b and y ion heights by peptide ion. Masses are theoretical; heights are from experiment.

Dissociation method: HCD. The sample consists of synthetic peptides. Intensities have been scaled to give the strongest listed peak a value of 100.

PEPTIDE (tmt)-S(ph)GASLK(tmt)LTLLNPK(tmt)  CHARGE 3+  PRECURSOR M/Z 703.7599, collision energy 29
• 294.189(4) [y3^2]
• 376.276(43) [y1]
• 397.169(23) [b1]
• 473.328(100) [y2]
• 541.804(22) [b6^2]
• 587.371(37) [y3]
• 598.346(37) [b7^2]
• 648.870(15) [b8^2]
• 692.968(15) [y8^2]
• 700.456(36) [y4]
• 705.412(36) [b9^2]
• 749.510(7) [y9^2]
• 761.954(45) [b10^2]
• 793.026(15) [y10^2]
• 813.540(17) [y5]
• 818.976(66) [b11^2]
• 857.056(32) [y12^2]
• 914.587(14) [y6]

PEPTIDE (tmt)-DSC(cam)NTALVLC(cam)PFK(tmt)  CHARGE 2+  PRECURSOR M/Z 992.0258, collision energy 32
• 345.197(23) [b1]
• 376.276(47) [y1]
• 432.229(8) [b2]
• 523.344(5) [y2]
• 592.260(9) [b3]
• 620.397(100) [y3]
• 706.303(17) [b4]
• 780.428(55) [y4]
• 807.350(19) [b5]
• 878.388(42) [b6]
• 893.512(49) [y5]
• 991.472(57) [b7]
• 1090.540(58) [b8]
• 1105.664(17) [y7]
• 1176.701(13) [y8]
• 1203.624(35) [b9]
• 1277.749(7) [y9]
• 1363.655(25) [b10]
• 1391.792(3) [y10]
• 1551.823(2) [y11]
• 1607.776(5) [b12]
• 1638.854(3) [y12]

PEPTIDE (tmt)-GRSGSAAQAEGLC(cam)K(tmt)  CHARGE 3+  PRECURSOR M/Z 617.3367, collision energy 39
• 222.150(5) [b2^2]
• 265.666(2) [b3^2]
• 268.657(15) [y2^2]
• 294.177(1) [b4^2]
• 325.199(4) [y3^2]
• 337.693(4) [b5^2]
• 373.211(11) [b6^2]
• 376.276(45) [y1]
• 408.730(18) [b7^2]
• 443.293(2) [b2]
• 472.759(100) [b8^2]
• 508.278(39) [b9^2]
• 536.306(75) [y2]
• 572.799(50) [b10^2]
• 601.310(39) [b11^2]
• 649.390(12) [y3]
• 657.852(8) [b12^2]
• 706.412(43) [y4]
• 737.867(3) [b13^2]
• 745.415(4) [b6]
• 816.453(9) [b7]
• 835.455(19) [y5]
• 906.492(13) [y6]
• 944.511(6) [b8]
• 1015.548(3) [b9]
• 1034.550(2) [y7]
• 1144.591(3) [b10]
• 1201.612(3) [b11]

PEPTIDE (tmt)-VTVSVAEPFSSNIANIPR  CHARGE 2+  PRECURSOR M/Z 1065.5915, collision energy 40
• 175.119(33) [y1]
• 272.172(36) [y2]
• 329.239(77) [b1]
• 385.256(11) [y3]
• 430.286(84) [b2]
• 529.355(36) [b3]
• 570.336(12) [y5]
• 616.387(63) [b4]
• 683.420(9) [y6]
• 715.455(34) [b5]
• 786.492(40) [b6]
• 915.535(66) [b7]
• 971.527(12) [y9]
• 1215.648(100) [y11]
• 1344.691(13) [y12]
• 1415.728(32) [y13]
• 1514.796(16) [y14]
• 1601.828(20) [y15]
• 1700.897(9) [y16]
• 1801.944(22) [y17]

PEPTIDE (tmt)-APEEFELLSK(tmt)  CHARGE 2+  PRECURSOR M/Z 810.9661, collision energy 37
• 301.207(100) [b1]
• 376.276(28) [y1]
• 398.260(3) [b2]
• 463.308(54) [y2]
• 527.303(14) [b3]
• 576.392(36) [y3]
• 656.345(22) [b4]
• 660.866(3) [y9^2]
• 689.476(30) [y4]
• 803.414(11) [b5]
• 818.518(15) [y5]
• 932.456(32) [b6]
• 965.587(17) [y6]
• 1045.540(22) [b7]
• 1094.630(10) [y7]
• 1158.624(13) [b8]
• 1223.672(4) [y8]
• 1245.656(4) [b9]
• 1320.725(44) [y9]

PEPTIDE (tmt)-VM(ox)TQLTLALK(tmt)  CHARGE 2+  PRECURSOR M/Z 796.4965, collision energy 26
• 329.239(65) [b1]
• 376.276(100) [y1]
• 476.274(17) [b2]
• 489.360(52) [y2]
• 560.397(54) [y3]
• 577.322(15) [b3]
• 673.481(31) [y4]
• 705.380(24) [b4]
• 774.529(67) [y5]
• 818.464(34) [b5]
• 887.613(29) [y6]
• 919.512(23) [b6]
• 1015.671(26) [y7]
• 1032.596(28) [b7]
• 1103.633(34) [b8]
• 1116.719(23) [y8]
• 1216.717(35) [b9]
• 1263.754(31) [y9]